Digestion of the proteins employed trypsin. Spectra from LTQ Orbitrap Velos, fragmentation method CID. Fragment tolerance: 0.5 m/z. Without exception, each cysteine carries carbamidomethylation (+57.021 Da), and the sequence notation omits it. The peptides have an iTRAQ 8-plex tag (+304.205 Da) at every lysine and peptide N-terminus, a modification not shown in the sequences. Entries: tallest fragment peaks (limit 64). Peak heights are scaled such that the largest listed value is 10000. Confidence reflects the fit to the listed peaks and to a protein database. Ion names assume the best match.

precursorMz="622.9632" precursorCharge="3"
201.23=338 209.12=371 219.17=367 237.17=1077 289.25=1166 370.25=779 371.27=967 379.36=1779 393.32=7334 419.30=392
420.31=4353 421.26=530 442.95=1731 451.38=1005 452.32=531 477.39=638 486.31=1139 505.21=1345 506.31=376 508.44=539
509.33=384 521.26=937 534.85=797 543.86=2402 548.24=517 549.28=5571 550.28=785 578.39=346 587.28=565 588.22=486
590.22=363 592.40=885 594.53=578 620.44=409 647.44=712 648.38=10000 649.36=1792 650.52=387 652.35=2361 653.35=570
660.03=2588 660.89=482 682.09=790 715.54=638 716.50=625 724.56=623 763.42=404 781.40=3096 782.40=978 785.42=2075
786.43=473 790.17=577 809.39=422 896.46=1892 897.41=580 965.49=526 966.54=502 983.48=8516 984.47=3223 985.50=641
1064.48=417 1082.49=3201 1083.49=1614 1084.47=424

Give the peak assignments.
289.25 y2
393.32 b4++
420.31 b1
421.26 b1 M+1
442.95 b5++
486.31 b6++
505.21 y4
506.31 y4 M+1
521.26 a2
534.85 b7-H2O++
543.86 b7++
549.28 b2
550.28 b2 M+1
620.44 a3
648.38 b3
649.36 b3 M+1
652.35 y5
653.35 y5 M+1
660.03 y11++
682.09 b9++
724.56 y12++
763.42 y6-H2O
781.40 y6
782.40 y6 M+1
785.42 b4
786.43 b4 M+1
896.46 y7
897.41 y7 M+1
983.48 y8
984.47 y8 M+1
1064.48 y9-H2O
1082.49 y9
1083.49 y9 M+1

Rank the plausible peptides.
DEVHVSDEFSENR (99%)

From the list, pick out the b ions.
b1, b2, b3, b4, b5, b6, b7 and b9.

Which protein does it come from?
Reticulon-4 (Rtn4, Q9JK11, Rattus norvegicus), residues 901 to 913.

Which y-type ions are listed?
y2, y4, y5, y6, y7, y8, y9, y11 and y12.

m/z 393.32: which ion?
The identity of the m/z 393.32 peak is b4++: the first 4 residues (DEVH), charge 2+.